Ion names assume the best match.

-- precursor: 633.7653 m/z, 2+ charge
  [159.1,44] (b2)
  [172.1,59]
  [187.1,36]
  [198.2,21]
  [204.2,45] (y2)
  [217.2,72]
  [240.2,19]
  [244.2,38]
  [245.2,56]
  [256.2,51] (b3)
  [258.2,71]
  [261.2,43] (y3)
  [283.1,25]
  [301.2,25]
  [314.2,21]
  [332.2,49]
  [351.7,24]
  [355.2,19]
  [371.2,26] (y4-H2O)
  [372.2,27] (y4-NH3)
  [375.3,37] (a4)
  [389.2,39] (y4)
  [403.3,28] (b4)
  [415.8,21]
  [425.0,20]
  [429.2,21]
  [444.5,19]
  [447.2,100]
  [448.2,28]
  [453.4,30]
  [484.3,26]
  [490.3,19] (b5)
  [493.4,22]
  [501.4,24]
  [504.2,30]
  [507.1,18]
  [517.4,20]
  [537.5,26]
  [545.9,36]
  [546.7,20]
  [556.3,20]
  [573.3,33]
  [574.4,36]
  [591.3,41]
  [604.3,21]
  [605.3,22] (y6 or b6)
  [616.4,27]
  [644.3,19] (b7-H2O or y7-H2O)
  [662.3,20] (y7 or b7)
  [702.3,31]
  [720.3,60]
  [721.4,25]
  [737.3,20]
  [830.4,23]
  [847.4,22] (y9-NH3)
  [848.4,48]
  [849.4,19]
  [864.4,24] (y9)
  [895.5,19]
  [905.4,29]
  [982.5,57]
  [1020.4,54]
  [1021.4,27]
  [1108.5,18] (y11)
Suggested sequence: SAPFSDGSEQGNA
Confidence: near certain, 99%
Calculated monoisotopic mass: 1265.5160 Da
Mass error: +0.0 ppm
Share of listed intensity explained: 23%
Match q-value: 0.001
Order not shown by the fragments: S1-A2, D6-E9, N12-A13

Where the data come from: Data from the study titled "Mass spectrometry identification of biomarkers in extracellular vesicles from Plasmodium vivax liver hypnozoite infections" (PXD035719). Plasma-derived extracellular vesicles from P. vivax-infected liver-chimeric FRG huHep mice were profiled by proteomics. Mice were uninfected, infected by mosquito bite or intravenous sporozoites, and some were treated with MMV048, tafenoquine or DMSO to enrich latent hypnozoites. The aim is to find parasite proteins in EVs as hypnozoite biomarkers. Enzyme: trypsin. Fragmentation by HCD; spectra measured on Orbitrap Fusion Lumos. Fragment masses are of low resolution, good to about 0.5 m/z.